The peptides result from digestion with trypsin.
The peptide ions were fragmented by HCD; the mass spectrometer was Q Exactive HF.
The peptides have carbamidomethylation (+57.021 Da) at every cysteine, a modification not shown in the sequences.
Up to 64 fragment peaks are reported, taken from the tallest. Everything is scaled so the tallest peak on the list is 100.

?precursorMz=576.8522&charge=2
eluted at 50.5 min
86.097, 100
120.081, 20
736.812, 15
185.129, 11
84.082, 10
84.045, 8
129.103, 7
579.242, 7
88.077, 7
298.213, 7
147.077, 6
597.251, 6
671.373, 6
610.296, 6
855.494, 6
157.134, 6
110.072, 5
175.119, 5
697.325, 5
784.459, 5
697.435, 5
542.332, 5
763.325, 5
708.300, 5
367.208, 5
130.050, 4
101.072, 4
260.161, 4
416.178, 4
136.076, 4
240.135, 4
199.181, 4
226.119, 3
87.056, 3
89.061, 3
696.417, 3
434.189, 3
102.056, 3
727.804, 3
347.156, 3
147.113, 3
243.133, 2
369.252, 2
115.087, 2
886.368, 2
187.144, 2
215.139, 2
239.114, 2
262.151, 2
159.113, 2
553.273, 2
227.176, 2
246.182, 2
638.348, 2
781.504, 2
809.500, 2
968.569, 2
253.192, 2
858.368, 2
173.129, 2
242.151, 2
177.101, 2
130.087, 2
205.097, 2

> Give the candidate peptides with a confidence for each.
ALLALQ[Deamidated]GPAAVK
Conf.: 0.99

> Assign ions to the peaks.
147.113 y1+; 246.182 y2+; 542.332 y6+; 671.373 y7+; 784.459 y8+; 855.494 y9+; 968.569 y10+; 185.129 b2+; 298.213 b3+; 369.252 b4+; 129.103 y1-H2O+; 130.087 y1-NH3+; 157.134 a2+; 199.181 int. LL-CO; 215.139 int. LQ[Deamidated]-CO; 226.119 int. GPA; 227.176 int. LL; 240.135 int. PAA; 242.151 int. AAV; 243.133 int. LQ[Deamidated]; 84.082 Imm-K-NH3; 86.097 Imm-L/I

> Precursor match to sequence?
The calculated m/z equals 576.8530; accordingly, the error equals -1.4 ppm.

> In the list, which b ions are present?
b2, b3 and b4.